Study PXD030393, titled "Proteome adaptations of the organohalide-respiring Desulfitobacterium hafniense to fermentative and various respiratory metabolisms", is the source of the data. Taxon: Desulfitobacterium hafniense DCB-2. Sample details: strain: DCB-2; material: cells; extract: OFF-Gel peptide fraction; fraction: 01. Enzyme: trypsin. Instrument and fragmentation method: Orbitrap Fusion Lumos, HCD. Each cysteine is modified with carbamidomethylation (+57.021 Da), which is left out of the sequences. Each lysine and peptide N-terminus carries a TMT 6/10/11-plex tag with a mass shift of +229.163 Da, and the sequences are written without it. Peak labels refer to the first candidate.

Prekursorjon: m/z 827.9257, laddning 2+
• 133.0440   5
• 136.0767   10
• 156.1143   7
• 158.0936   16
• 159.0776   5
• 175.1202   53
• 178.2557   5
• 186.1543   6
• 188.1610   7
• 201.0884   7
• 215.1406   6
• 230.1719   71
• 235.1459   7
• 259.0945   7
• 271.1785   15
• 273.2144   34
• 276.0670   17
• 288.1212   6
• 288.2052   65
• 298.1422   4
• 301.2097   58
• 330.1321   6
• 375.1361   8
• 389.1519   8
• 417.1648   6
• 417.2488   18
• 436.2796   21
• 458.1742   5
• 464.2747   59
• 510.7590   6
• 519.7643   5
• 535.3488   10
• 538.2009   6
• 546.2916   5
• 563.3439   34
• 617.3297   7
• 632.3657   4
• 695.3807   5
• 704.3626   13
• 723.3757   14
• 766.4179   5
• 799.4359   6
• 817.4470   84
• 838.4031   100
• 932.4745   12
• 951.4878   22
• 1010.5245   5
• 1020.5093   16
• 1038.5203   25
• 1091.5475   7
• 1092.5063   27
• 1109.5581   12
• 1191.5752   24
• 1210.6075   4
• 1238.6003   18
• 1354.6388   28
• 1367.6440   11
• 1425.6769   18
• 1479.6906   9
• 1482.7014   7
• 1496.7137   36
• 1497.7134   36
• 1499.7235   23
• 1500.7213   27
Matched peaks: [(175.12, "y1 +R"), (288.21, "y2 +I"), (417.25, "y3 +E"), (546.29, "y4 +E"), (617.33, "y5 +A"), (704.36, "y6 +S"), (817.45, "y7 +L"), (932.47, "y8 +D"), (1092.51, "y9 +C"), (1191.58, "y10 +V"), (1354.64, "y11 +Y"), (301.21, "b1 +A"), (464.27, "b2 +Y"), (563.34, "b3 +V"), (723.38, "b4 +C"), (838.40, "b5 +D"), (951.49, "b6 +L"), (1038.52, "b7 +S"), (1109.56, "b8 +A"), (1238.60, "b9 +E"), (1367.64, "b10 +E"), (158.09, "y1-NH3"), (271.18, "y2-NH3"), (799.44, "y7-H2O"), (1020.51, "b7-H2O"), (1091.55, "b8-H2O"), (273.21, "a1"), (436.28, "a2"), (535.35, "a3"), (695.38, "a4"), (1010.52, "a7"), (1210.61, "a9"), (159.08, "int SA"), (201.09, "int AE"), (259.09, "int EE"), (276.07, "int CD"), (288.12, "int SAE"), (330.13, "int AEE"), (375.14, "int VCD"), (389.15, "int CDL"), (417.16, "int SAEE"), (538.20, "int YVCD"), (133.04, "imm. C(cam)"), (136.08, "imm. Y"), (230.17, "tag ion")]
Interpretation: AYVCDLSAEEIR [99%]
Modifications: only the fixed ones
Chemical formula: C68[13C]4H116N17[15N]O24S
Monoisotopic mass: 1653.8235 Da
Explained intensity: 82%
Cleavages seen: 11 of 11
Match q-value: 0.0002
Protein match: Glutamine--tRNA ligase (glnS, B8G0E0)
Residues: 118-129
Order not fixed by the main ion series: none